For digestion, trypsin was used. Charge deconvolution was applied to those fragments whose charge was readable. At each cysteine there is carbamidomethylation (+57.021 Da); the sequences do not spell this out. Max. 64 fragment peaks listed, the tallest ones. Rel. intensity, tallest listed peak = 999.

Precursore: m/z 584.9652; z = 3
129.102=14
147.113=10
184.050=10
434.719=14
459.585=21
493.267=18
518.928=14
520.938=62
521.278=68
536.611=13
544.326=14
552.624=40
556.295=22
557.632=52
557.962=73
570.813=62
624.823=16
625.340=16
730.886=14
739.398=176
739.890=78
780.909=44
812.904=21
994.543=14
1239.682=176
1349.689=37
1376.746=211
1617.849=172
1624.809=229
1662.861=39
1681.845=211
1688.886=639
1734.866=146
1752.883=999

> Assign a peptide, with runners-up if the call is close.
AGM(+15.99)THVVREPDRPGSK (confidence 99%)

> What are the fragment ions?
[(1752.88, "parent"), (1624.81, "y14"), (1681.85, "y15"), (1376.75, "y12"), (739.40, "y13++"), (1239.68, "y11"), (1617.85, "y15-CH4SO"), (521.28, "y9++"), (570.81, "y10++"), (812.90, "y14++"), (493.27, "y13+++"), (544.33, "y5"), (434.72, "b8++"), (730.89, "y13-NH3++"), (129.10, "y1-H2O"), (147.11, "y1")]